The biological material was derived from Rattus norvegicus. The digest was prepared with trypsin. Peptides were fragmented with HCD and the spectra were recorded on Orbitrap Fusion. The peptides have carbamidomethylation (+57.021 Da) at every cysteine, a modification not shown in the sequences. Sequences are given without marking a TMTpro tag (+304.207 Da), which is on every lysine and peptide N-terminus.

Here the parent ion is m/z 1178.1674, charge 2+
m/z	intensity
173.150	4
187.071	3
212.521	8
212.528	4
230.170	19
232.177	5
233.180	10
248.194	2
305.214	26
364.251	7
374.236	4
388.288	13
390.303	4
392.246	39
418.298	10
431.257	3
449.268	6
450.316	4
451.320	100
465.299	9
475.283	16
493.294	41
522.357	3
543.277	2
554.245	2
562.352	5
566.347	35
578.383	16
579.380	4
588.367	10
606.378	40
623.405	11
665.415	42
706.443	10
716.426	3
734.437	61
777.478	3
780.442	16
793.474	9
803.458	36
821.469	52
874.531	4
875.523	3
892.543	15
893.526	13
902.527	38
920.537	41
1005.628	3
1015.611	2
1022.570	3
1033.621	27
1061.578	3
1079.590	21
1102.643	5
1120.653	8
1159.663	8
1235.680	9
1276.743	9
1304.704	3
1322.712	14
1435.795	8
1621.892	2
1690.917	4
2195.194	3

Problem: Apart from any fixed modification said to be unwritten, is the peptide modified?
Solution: Modifications to report: none.

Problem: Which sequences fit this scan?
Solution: STLQSVISGVGELDVDK
Confidence in the match: firm

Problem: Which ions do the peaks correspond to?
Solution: 187.071 internal-GE, 305.214 cleaved tag, 364.251 a1, 392.246 b1, 451.320 y1, 465.299 a2, 475.283 b2-18, 493.294 b2, 566.347 y2, 578.383 a3, 588.367 b3-18, 606.378 b3, 665.415 y3, 706.443 a4, 716.426 b4-18, 734.437 b4, 780.442 y4, 793.474 a5, 803.458 b5-18, 821.469 b5, 875.523 y5-18, 892.543 a6, 893.526 y5, 902.527 b6-18, 920.537 b6, 1005.628 a7, 1015.611 b7-18, 1022.570 y6, 1033.621 b7, 1061.578 y7-18, 1079.590 y7, 1102.643 b8-18, 1120.653 b8, 1159.663 b9-18, 1235.680 y9, 1276.743 b10, 1304.704 y10-18, 1322.712 y10, 1435.795 y11, 1621.892 y13, 1690.917 b14

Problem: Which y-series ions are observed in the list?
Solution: y1, y2, y3, y4, y5, y6, y7, y9, y10, y11 and y13.

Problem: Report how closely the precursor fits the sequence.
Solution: With a calculated m/z of 1178.1668, the error comes to +0.5 ppm.